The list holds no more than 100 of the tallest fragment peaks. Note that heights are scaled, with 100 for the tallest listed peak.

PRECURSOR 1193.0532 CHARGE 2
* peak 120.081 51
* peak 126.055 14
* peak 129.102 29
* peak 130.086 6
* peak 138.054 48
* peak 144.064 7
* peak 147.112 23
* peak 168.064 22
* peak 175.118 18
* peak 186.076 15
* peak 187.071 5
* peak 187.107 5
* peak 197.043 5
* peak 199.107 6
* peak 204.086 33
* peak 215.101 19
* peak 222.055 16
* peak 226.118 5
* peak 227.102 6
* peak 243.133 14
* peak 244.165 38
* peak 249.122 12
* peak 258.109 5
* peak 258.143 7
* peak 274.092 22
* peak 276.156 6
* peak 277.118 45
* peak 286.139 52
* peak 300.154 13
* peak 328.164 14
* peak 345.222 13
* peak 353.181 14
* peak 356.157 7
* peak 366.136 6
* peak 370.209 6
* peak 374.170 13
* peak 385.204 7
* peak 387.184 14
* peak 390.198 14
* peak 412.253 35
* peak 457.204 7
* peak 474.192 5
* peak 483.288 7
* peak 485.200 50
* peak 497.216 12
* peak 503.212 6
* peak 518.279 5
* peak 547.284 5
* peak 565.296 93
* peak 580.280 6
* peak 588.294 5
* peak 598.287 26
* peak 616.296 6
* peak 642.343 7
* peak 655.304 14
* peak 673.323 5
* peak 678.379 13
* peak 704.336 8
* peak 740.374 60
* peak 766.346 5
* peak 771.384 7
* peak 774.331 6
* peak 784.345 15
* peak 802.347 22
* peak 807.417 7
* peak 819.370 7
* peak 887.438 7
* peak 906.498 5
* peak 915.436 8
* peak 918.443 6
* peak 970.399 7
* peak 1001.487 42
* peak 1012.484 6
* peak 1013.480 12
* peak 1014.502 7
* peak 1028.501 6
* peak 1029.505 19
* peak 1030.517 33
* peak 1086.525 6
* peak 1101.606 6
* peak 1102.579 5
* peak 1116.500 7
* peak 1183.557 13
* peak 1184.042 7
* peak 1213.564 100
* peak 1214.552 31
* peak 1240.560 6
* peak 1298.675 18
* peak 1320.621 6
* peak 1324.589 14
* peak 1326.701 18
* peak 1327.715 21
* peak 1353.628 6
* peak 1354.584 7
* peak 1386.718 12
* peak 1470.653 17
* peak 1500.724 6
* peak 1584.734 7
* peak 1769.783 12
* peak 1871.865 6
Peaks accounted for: 120.08 immonium F; 129.10 y1-H2O; 130.09 y1-NH3; 147.11 y1; 199.11 a2; 227.10 b2; 244.17 y2; 300.15 int ELG; 356.16 b3-H2O; 374.17 b3; 390.20 int FEL; 412.25 y4; 483.29 y5; 485.20 b4-H2O; 497.22 int PC(+57.02)APA; 503.21 b4; 598.29 b5-H2O; 616.30 b5; 655.30 b6-H2O; 673.32 b6; 740.37 y7; 784.35 b7-H2O; 802.35 b7; 887.44 y8; 915.44 b8; 1001.49 y10; 1116.50 y11; 1184.04 precursor-H2O²⁺; 1213.56 y12; 1324.59 y13-NH3; 1470.65 y14; 1769.78 y17
Match: EPFELGELEQPN(+0.98)GGFPC(+57.02)APAPK
Match confidence: 0.99
Other candidates: nothing close
Calculated monoisotopic mass: 2384.0995 Da
Share of listed intensity explained: 43%
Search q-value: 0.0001
Protein's organism: Mus musculus
Observed mass: 2384.092 Da
Residues the ladder does not order: E1-P2, E9-Q10, P16-C17, P19-A20

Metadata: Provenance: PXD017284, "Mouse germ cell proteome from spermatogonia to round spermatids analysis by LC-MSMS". The sample derives from Mus musculus. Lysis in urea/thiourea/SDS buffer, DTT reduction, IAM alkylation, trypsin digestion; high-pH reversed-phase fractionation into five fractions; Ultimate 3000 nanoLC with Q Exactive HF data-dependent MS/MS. Sample conditions: material: male germ cells; fraction: fraction 1. Proteins were proteolysed with trypsin. Fragmentation: HCD; instrument: Q Exactive HF.